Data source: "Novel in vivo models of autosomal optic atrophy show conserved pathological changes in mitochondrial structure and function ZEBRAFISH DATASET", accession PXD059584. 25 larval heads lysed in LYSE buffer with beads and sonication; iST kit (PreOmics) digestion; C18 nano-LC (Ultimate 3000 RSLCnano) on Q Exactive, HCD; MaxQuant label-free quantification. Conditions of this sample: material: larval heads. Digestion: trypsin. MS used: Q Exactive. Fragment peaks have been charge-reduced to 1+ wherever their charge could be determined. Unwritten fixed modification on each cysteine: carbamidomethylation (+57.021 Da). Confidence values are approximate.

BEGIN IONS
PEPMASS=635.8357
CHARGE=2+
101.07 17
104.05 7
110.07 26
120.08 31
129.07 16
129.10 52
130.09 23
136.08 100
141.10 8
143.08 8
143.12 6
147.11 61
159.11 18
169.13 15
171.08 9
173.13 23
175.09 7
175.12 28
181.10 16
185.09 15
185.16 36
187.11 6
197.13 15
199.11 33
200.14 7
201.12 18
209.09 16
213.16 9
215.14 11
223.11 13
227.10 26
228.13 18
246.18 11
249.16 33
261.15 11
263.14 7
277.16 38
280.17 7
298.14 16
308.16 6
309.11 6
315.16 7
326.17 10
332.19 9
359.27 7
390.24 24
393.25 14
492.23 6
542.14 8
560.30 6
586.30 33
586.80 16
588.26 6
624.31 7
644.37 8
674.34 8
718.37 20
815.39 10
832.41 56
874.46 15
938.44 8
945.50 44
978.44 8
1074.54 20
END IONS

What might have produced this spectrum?
1) EPVINGTLDNAK, 0.99

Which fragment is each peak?
y1 +K at 147.11; y3 +NA at 332.19; y5 +LD at 560.30; y7 +GT at 718.37; y8 +N at 832.41; y9 +I at 945.50; b2 +EP at 227.10; b3 +V at 326.17; y1-H2O at 129.10; y1-NH3 at 130.09; y2-H2O at 200.14; y2-NH3 at 201.12; y3-NH3 at 315.16; y8-NH3 at 815.39; b2-H2O at 209.09; b3-H2O at 308.16; a2 at 199.11

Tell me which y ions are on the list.
y1, y3, y5, y7, y8 and y9.

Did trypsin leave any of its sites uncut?
The peptide contains none.